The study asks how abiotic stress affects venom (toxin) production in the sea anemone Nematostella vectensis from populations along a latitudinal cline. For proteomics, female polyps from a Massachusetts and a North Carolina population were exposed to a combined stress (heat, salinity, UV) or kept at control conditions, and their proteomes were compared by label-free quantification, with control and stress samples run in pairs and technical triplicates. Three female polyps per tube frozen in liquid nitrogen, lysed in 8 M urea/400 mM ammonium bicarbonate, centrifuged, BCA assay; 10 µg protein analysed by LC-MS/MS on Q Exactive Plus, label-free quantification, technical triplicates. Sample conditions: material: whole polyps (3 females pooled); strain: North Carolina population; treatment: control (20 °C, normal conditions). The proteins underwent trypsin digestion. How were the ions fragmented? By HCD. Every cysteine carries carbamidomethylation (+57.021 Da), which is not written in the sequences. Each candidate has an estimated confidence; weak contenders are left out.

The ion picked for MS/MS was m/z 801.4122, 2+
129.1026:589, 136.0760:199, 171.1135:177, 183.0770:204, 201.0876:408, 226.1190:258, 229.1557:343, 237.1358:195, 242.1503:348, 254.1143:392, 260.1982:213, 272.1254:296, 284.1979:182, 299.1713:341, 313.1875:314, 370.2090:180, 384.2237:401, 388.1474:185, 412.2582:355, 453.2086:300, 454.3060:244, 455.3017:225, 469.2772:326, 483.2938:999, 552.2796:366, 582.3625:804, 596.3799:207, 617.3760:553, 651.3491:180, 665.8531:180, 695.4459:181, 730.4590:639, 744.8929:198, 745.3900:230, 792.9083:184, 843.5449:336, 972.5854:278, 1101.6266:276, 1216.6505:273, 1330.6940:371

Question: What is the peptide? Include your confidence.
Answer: (ac)-ASANDEEILSNLRK, 0.99

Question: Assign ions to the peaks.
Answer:
y6: 730.4590
y1-H2O: 129.1026
y5: 617.3760
b2: 201.0876
b3-H2O: 254.1143
y11: 1330.6940
y7: 843.5449
b3: 272.1254
y8: 972.5854
y9: 1101.6266
y10: 1216.6505
y13 2+ M+1: 745.3900
b2-H2O: 183.0770
y13 2+: 744.8929
internal-SAND: 388.1474
parent-NH3 2+: 792.9083
y11 2+: 665.8531

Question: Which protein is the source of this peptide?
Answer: Glycine--tRNA ligase (NEMVEDRAFT_v1g162025, A7RRU7), residues 2 to 15.

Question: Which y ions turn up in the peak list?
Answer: y5, y6, y7, y8, y9, y10, y11 and y13.

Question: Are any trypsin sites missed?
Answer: 1, C-terminal to R13.